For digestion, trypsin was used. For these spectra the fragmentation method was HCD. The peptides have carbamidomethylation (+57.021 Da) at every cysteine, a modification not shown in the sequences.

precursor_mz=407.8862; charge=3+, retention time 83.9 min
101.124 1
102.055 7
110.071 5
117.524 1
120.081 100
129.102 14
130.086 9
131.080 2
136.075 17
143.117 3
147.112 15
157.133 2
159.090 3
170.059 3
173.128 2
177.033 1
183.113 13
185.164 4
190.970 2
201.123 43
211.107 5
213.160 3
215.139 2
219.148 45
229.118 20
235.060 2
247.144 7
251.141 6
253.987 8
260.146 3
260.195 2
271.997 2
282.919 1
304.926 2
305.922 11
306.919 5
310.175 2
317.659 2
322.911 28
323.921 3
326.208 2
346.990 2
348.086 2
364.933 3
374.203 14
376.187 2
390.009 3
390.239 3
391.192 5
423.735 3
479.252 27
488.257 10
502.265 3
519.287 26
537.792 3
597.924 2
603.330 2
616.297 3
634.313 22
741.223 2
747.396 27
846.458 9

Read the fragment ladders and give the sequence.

Precursor (3+) at m/z 407.8862: neutral mass 1220.637 Da.

Reading the y ions from the C-terminus, with water plus a proton (19.018) as the start:
y1 147.112: +128.094 = K
y3 390.239: +243.127 = a gap, perhaps D + K, or R + S
y4 519.287: +129.048 = E
y5 634.313: +115.026 = D
y6 747.396: +113.083 = L/I
y7 846.458: +99.062 = V
Subtracting the last y ion from MH+: 375.19 = residues left unassigned

The b series goes from the N-terminus, and its starting value is a proton (1.007):
b2 247.144: +246.137 = a gap, perhaps F + V
b3 376.187: +129.043 = E

Result: [246.137 Da]EVLDE[243.127 Da]K, incomplete where a mass is shown. L = Leu or Ile.

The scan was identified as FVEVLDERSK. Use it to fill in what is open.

246.137: FV, 246.137 by calculation
243.127: RS, 243.133 by calculation
The peptide's calculated mass is 1220.640 Da.

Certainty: 99%
Fragment matches: {"102.055": "imm. E", "120.081": "imm. F", "129.102": "y1-H2O", "130.086": "y1-NH3", "147.112": "y1", "185.164": "VL-CO internal", "201.123": "VE-CO internal", "211.107": "VE-H2O internal", "213.160": "VL internal", "219.148": "a2", "229.118": "VE internal", "247.144": "b2", "251.141": "y4-H2O++", "260.146": "y4++", "317.659": "y5++", "374.203": "y6++", "376.187": "b3", "390.239": "y3", "423.735": "y7++", "479.252": "y8-H2O++", "488.257": "y8++", "502.265": "y4-NH3", "519.287": "y4", "537.792": "y9++", "616.297": "y5-H2O", "634.313": "y5", "747.396": "y6", "846.458": "y7"}